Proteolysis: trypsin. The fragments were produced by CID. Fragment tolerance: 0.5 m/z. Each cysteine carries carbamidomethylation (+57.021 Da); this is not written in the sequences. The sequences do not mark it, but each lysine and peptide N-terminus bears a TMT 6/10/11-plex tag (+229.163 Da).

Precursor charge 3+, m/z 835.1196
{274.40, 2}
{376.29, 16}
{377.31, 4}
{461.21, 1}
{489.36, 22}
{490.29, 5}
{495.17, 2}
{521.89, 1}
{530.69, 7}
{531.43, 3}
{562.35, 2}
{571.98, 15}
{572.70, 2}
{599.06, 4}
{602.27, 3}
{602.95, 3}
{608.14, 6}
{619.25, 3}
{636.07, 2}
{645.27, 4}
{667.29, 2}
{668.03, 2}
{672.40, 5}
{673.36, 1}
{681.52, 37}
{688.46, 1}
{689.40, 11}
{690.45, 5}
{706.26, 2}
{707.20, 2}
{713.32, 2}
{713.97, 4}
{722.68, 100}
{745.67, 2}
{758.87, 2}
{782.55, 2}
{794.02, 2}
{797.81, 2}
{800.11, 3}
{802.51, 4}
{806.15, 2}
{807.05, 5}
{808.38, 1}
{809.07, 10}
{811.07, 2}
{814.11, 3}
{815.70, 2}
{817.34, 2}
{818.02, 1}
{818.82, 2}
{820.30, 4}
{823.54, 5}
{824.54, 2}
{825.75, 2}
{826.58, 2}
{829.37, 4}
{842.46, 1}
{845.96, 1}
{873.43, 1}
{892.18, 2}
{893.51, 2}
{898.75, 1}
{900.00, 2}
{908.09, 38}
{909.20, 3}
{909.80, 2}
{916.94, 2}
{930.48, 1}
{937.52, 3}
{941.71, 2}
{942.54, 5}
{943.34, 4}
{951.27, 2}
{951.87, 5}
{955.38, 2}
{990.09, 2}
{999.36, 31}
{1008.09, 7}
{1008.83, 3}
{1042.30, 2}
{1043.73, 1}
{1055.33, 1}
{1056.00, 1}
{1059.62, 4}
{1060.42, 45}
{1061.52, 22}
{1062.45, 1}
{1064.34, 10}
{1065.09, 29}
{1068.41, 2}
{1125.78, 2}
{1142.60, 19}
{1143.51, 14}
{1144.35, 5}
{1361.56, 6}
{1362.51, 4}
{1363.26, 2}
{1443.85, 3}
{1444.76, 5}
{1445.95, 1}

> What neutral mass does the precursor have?
Take the m/z, subtract 1.00728, multiply what remains by 3, and you get 2502.337 Da.

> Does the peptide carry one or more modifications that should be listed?
Negative.

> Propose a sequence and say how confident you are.
GSSTGSEGPAPGFPENLSLLK
Assignment confidence: 99%

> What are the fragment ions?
{"376.29": "y1", "377.31": "y1 isotope", "489.36": "y2", "490.29": "y2 isotope", "530.69": "b10++", "571.98": "y8++", "602.27": "y3", "619.25": "b5", "645.27": "y9++", "681.52": "b13++", "689.40": "y4", "690.45": "y4 isotope", "706.26": "b6", "722.68": "y11++", "802.51": "y5", "817.34": "b7-H2O", "908.09": "b17++", "999.36": "b19-H2O++", "1008.09": "b19++", "1060.42": "b10", "1061.52": "b10 isotope", "1064.34": "b20++", "1142.60": "y8", "1143.51": "y8 isotope", "1361.56": "b13", "1362.51": "b13 isotope", "1443.85": "y11"}

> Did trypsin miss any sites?
Missed sites: 0.

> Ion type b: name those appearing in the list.
b5, b6, b10, b13, b17, b19 and b20.